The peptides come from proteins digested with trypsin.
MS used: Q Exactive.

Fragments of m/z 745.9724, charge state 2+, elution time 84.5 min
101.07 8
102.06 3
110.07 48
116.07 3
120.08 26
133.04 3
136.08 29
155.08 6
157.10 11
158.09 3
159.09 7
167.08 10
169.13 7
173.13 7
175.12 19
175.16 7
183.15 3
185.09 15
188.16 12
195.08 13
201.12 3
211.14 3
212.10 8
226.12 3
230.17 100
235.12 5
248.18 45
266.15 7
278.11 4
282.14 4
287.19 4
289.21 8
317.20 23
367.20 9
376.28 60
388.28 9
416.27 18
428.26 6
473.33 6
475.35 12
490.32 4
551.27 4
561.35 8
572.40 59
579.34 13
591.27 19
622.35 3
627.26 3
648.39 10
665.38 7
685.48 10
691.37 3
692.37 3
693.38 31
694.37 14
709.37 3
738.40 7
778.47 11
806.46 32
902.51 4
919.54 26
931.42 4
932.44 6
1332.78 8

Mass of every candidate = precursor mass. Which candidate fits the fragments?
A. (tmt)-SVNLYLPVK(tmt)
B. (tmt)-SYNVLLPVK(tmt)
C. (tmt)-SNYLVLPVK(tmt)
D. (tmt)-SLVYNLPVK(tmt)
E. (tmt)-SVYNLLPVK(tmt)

(tmt)-SVYNLLPVK(tmt), candidate E.

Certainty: 99%
Fragment ions:
ion	m/z
y1	376.28
y2	475.35
y3	572.40
y4	685.48
b1	317.20
b2	416.27
b3	579.34
b4	693.38
b5	806.46
b6	919.54
a1	289.21
a2	388.28
a4	665.38
a5	778.47
immonium Y	136.08
whole tag	230.17